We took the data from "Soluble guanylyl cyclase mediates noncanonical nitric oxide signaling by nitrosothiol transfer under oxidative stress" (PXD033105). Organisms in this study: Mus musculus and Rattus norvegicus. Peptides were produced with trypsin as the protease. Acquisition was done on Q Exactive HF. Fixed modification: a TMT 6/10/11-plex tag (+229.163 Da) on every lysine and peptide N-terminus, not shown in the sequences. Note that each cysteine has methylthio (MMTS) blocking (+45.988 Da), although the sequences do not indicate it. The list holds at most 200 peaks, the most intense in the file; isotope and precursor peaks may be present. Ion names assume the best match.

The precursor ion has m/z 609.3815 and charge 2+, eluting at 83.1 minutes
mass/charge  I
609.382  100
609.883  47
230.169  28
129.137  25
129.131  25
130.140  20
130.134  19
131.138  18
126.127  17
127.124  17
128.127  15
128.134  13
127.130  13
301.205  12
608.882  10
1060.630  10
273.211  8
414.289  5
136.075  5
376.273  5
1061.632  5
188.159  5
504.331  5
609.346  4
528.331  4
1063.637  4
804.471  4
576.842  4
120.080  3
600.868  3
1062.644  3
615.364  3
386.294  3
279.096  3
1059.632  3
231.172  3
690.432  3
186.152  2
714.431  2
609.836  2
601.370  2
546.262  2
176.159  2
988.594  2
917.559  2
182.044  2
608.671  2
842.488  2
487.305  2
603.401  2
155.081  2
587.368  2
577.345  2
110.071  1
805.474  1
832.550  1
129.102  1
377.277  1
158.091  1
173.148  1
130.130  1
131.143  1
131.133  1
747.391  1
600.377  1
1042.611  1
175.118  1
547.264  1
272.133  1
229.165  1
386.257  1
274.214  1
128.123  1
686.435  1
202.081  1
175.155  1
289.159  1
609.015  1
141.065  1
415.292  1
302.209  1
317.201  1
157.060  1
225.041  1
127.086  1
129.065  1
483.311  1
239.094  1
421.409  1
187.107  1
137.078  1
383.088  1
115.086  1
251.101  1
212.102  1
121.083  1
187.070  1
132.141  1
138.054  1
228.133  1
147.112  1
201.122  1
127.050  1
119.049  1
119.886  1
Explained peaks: 376.27 is y1, 504.33 is y2, 603.40 is y3, 690.43 is y4, 804.47 is y5, 917.56 is y6, 301.21 is b1, 414.29 is b2, 528.33 is b3, 615.36 is b4, 714.43 is b5, 842.49 is b6, 487.31 is y2-NH3, 273.21 is a1, 386.29 is a2, 587.37 is a4, 686.44 is a5, 600.38 is precursor-H2O++, 600.87 is precursor-NH3++, 609.38 is precursor++, 187.11 is internal SV, 202.08 is internal NS, 228.13 is internal IN, 230.17 is cleaved tag, 126.13 is reporter, 127.12 is reporter, 127.13 is reporter, 128.12 is reporter, 128.13 is reporter, 128.13 is reporter, 129.13 is reporter, 129.14 is reporter, 130.13 is reporter, 130.13 is reporter, 130.14 is reporter, 131.13 is reporter, 131.14 is reporter, 131.14 is reporter, 132.14 is reporter M+1, 231.17 is cleaved tag M+1, 274.21 is a1 M+1, 302.21 is b1 M+1, 377.28 is y1 M+1, 415.29 is b2 M+1, 601.37 is precursor-NH3++ M+1, 609.88 is precursor++ M+1, 805.47 is y5 M+1
Likeliest peptide: AINSVQK (0.99)
Modified residues: only the fixed ones
Calculated monoisotopic mass: 1216.7545 Da
Share of listed intensity explained: 82%
Protein's organism: Rattus norvegicus